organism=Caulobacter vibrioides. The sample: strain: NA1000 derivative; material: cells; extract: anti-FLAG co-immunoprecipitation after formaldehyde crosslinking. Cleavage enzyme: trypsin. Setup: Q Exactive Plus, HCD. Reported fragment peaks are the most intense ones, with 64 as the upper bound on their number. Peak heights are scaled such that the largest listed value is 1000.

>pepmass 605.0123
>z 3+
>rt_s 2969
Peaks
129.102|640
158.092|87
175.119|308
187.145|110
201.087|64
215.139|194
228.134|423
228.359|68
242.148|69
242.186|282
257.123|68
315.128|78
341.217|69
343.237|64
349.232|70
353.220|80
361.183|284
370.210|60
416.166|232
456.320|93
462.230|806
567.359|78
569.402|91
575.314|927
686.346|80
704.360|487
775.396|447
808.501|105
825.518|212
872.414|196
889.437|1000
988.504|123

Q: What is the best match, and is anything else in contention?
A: LKTIIQQVNAELTGER
Est. probability: 99%
Other candidates: none close

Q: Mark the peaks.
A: 158.092 -> y1-NH3, 175.119 -> y1, 187.145 -> TI-CO internal, 201.087 -> AE internal, 215.139 -> TI internal, 228.134 -> QV internal, 242.148 -> IQ internal, 242.186 -> b2, 257.123 -> QQ internal, 315.128 -> NAE internal, 343.237 -> b3, 349.232 -> b6++, 361.183 -> y3, 370.210 -> IQQ internal, 456.320 -> b4, 462.230 -> y4, 569.402 -> b5, 575.314 -> y5, 686.346 -> y6-H2O, 704.360 -> y6, 775.396 -> y7, 825.518 -> b7, 872.414 -> y8-NH3, 889.437 -> y8, 988.504 -> y9

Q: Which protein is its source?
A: OmpH-like outer membrane protein (CCNA_01991, A0A0H3C992), residues 67 to 82.

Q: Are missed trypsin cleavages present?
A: Missed after K2; count 1.

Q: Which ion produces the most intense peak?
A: The m/z 889.437 peak is y8, meaning the last 8 residues (NAELTGER), charge 1+.